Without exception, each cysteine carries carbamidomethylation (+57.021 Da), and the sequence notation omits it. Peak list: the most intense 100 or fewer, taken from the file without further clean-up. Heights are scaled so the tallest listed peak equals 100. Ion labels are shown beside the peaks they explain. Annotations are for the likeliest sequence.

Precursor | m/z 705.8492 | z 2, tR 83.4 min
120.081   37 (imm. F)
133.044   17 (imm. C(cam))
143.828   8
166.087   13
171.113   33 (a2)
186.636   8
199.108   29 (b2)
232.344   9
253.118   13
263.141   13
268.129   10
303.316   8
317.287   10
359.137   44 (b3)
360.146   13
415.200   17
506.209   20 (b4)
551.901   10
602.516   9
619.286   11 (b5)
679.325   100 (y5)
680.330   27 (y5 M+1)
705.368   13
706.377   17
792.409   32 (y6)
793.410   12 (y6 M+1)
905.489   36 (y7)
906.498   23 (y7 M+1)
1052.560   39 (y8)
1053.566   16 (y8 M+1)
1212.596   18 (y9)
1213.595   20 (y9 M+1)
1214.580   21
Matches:
1. [Delta:H(2)C(2)]-TACFLLPMFER: 90%
Theoretical neutral mass: 1409.6836 Da; Matched intensity: 73%; Bonds covered: 5 of 10; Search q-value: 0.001; Protein match: ATP-dependent RNA helicase DDX54 (DDX54, Q8TDD1); Location: 147-157; Organism: Homo sapiens; Order taken from the database: T1-A2, P7-R11

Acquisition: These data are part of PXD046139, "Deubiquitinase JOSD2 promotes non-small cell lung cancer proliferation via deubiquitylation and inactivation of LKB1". The analysed material came from Homo sapiens. The enzyme used for digestion was trypsin. The mass spectrometer used was Q Exactive Plus, with HCD as the fragmentation method.